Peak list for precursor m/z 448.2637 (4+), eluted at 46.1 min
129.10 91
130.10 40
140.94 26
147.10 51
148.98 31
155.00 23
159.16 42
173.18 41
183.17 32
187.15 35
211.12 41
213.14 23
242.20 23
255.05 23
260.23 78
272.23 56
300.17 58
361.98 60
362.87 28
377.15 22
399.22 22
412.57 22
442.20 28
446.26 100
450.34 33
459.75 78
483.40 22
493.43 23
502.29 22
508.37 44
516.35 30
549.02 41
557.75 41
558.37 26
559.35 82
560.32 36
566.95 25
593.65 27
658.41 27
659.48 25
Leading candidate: VKHDHTLSLTVLWLK
How sure: 99%
Formula: C84H136N22O21
Monoisotopic mass: 1789.0250 Da
Error: +0.4 ppm
Cleavages seen: 8 of 14
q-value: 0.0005
Protein match: Neuronal cell adhesion molecule (NRCAM, Q92823)
Position in protein: 569-583
Fragment assignments: {"446.26": "y3", "129.10": "y1-H2O", "559.35": "y4", "459.75": "b8(2+)", "260.23": "y2", "147.10": "y1", "159.16": "imm. W", "560.32": "y4 iso1", "183.17": "b3(2+)", "516.35": "b9(2+)", "658.41": "y5", "566.95": "b10(2+)", "242.20": "y2-H2O"}

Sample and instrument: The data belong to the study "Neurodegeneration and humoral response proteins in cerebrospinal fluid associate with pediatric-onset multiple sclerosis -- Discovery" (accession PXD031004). This one is from Homo sapiens. Conditions of this sample: material: cerebrospinal fluid; time: first demyelinating attack. Protein cleavage by trypsin. Tandem mass spectra were obtained on Orbitrap Fusion. Fragment m/z values are accurate only to about 0.5.